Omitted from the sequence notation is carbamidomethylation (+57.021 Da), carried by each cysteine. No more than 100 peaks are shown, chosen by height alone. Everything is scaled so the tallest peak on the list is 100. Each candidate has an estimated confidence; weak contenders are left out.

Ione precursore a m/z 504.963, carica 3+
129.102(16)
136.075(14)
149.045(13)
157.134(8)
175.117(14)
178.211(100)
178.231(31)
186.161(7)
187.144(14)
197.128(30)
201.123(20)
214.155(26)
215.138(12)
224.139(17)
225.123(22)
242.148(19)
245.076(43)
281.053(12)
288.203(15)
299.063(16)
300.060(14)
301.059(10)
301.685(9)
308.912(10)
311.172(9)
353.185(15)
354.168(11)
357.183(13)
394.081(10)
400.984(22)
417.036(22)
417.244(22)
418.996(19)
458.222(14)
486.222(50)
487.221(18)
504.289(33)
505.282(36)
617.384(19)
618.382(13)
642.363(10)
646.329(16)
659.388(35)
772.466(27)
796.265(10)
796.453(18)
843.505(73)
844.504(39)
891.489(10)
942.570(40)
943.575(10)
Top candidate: LTENLVALK(gg)EIR, 0.99
Molecular formula: C66H117N19O21
Theoretical neutral mass: 1511.8671 Da
Cleavages seen: 9 of 11
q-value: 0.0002
Identified fragments:
ion	m/z
y1	175.117
a2	187.144
b2-H2O	197.128
b2	215.138
y2	288.203
y3	417.244
b4	458.222
y4	659.388
y5	772.466
y6	843.505
y6 M+1	844.504
y7	942.570
y7 M+1	943.575

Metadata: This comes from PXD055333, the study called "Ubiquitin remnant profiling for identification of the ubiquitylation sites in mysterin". Species of origin: Homo sapiens. Recorded for this sample: strain: HEK293T; material: cells; genotype: mysterin ATPase mutant (K2426A/K2775A) overexpression; extract: K-ε-GG ubiquitin remnant peptide enrichment. Protease: trypsin. Data were collected with HCD fragmentation on Orbitrap Fusion Lumos.